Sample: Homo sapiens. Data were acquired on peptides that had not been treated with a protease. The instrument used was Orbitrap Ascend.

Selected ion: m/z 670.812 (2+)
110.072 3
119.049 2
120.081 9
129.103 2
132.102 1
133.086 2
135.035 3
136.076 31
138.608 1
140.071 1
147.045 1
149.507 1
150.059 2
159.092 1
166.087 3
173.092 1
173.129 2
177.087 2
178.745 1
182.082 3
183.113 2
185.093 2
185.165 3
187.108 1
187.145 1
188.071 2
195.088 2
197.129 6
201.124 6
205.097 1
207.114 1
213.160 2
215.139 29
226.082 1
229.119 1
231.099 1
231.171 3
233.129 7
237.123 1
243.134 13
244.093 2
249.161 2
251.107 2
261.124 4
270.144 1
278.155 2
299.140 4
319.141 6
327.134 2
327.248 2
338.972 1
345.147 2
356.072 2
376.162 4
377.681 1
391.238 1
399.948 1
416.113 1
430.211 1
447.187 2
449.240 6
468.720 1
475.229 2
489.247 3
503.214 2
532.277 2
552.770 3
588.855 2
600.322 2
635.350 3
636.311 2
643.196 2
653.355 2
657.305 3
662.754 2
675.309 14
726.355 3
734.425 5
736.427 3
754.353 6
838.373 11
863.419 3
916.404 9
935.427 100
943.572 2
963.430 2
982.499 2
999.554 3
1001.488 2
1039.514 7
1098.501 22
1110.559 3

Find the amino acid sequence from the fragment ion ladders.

Precursor (2+) at m/z 670.812: neutral mass 1339.609 Da.

Series: y; read from: C-terminus; start: water plus a proton (19.018):
y1 182.082: +163.064 = Y
y2 319.141: +137.059 = H
y3 376.162: +57.021 = G
y4 489.247: +113.085 = L/I
y(n) 675.309: +186.062 = a gap, perhaps W, or A + D, or E + G
y(n) 838.373: +163.064 = Y
y(n) 935.427: +97.054 = P
y(n) 1098.501: +163.074 = Y
Subtracting the last y ion from MH+: 242.12 = a gap, perhaps E + L/I, or N + Q

Partial sequence: [gap 242.12]YPY[gap 186.062]LGHY. Mass does not tell L from I, so L stands for either.

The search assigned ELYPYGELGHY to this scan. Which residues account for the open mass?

- EL: calculated 242.127, observed 242.12
- GE: calculated 186.064, observed 186.062
Its calculated mass is 1339.608 Da, and the precursor gives 1339.609.

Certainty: 99%
Assigned peaks: 110.072 immonium H, 136.076 immonium Y, 182.082 y1, 195.088 internal GH, 215.139 a2, 233.129 internal YP-CO, 243.134 b2, 261.124 internal YP, 319.141 y2, 376.162 y3, 447.187 internal PYGE, 489.247 y4, 657.305 y6-H2O, 675.309 y6, 838.373 y7, 935.427 y8, 1098.501 y9